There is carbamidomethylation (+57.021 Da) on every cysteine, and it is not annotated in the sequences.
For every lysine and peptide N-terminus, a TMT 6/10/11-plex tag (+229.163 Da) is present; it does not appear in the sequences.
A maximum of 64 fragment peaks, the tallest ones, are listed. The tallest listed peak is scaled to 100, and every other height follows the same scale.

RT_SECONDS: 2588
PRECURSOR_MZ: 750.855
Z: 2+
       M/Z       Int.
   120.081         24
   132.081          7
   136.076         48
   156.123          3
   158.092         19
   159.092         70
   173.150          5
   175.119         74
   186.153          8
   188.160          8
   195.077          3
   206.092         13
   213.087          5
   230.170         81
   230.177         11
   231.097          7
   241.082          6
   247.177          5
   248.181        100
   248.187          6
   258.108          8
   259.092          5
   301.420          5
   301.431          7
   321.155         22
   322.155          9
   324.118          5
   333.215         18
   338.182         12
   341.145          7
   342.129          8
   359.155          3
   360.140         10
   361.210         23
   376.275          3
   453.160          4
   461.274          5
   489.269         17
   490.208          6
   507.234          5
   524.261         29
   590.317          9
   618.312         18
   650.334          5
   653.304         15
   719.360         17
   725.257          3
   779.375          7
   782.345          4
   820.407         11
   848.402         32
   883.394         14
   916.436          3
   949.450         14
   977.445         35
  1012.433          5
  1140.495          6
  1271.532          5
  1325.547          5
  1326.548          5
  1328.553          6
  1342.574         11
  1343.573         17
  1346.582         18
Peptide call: MQETEEWYR (confidence 99%)
Chemical formula: C63[13C]4H98N15[15N]O21S
Calculated mass: 1499.6918 Da
Share of listed intensity explained: 68%
Bond coverage: 8 of 8
Source protein: Glial fibrillary acidic protein (Gfap, P03995)
Protein positions: 247-255
Fragment annotation:
175.119,y(1)
338.182,y(2)
524.261,y(3)
653.304,y(4)
782.345,y(5)
883.394,y(6)
1012.433,y(7)
1140.495,y(8)
361.210,b(1)
489.269,b(2)
618.312,b(3)
719.360,b(4)
848.402,b(5)
977.445,b(6)
158.092,y(1)-NH3
321.155,y(2)-NH3
507.234,y(3)-NH3
333.215,a(1)
461.274,a(2)
590.317,a(3)
820.407,a(5)
949.450,a(6)
213.087,int(ET-H2O)
231.097,int(ET)
241.082,int(EE-H2O)
258.108,int(QE)
259.092,int(EE)
341.145,int(QET-H2O)
342.129,int(ETE-H2O)
359.155,int(QET)
360.140,int(ETE)
136.076,immonium Y
159.092,immonium W
230.170,tag ion

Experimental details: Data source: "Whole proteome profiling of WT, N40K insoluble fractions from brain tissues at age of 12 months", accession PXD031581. This one is from Mus musculus. The sample was digested using trypsin. Acquisition details: instrument Q Exactive HF, fragmentation HCD.